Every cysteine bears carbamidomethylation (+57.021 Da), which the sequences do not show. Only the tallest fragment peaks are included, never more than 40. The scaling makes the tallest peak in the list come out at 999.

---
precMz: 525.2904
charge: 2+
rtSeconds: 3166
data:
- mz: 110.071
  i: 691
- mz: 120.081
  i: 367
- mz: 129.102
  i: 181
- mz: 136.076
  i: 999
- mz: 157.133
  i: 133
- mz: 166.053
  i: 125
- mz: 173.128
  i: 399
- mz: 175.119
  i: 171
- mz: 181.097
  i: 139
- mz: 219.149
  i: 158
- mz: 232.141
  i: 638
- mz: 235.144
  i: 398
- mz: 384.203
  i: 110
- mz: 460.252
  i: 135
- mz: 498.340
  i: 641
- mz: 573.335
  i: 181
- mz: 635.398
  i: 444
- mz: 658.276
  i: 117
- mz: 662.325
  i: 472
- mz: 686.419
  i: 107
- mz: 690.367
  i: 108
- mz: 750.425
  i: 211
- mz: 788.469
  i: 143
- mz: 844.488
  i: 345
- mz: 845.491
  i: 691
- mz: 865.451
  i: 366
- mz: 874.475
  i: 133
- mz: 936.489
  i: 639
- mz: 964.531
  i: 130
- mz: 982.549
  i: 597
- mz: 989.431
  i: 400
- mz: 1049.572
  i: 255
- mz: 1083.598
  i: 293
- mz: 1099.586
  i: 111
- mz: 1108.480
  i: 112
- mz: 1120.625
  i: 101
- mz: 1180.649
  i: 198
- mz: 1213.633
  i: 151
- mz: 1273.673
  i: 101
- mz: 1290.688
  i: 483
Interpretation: IADDHPLLR, 0.99
Chemical formula: C46H76N14O14; Mass error: -0.3 ppm; Backbone bonds with an ion: 6 of 8; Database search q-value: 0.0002; Residues whose order the peaks leave open: P6-L8
Annotated peaks:
immonium H	110.07
a2+	157.13
y1+	175.12
y4+	498.34
y5+	635.40
y6+	750.43
y7+	865.45
y8+	936.49
precursor+	1049.57

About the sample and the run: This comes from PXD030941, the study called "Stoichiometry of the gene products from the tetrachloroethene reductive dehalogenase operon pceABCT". Digestion enzyme: trypsin. MS/MS acquired on Orbitrap Exploris 480.